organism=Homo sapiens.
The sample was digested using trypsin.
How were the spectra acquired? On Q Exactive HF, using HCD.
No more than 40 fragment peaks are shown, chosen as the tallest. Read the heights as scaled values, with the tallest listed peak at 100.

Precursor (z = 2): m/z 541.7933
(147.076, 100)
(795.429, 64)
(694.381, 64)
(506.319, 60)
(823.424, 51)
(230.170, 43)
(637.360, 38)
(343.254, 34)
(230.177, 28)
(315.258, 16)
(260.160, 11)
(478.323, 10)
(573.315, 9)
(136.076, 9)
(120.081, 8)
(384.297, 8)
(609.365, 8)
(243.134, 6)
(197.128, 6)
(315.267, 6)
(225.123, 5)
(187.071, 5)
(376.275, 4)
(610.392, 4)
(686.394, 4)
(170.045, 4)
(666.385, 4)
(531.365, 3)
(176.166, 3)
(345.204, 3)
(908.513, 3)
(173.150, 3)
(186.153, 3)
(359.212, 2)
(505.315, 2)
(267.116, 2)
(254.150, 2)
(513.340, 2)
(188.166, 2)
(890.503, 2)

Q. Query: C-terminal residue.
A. Q, glutamine.

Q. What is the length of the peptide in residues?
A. Peptide length = 7 residues.

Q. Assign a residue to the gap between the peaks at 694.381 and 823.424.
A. Spacing 129.043 -> glutamate (E), residue mass 129.043.

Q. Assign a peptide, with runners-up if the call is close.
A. (tmt)-LYMGEIQ (98%)

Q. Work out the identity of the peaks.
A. {"136.076": "Imm-Y", "147.076": "y1", "187.071": "internal GE", "230.170": "intact tag", "243.134": "y2-NH3", "260.160": "y2", "315.258": "a1", "343.254": "b1", "478.323": "a2", "506.319": "b2", "609.365": "a3", "637.360": "b3", "666.385": "a4", "694.381": "b4", "795.429": "a5", "823.424": "b5"}

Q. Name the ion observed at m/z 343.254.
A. The peak at m/z 343.254 comes from b1, that is, the first residue (L), charge 1+.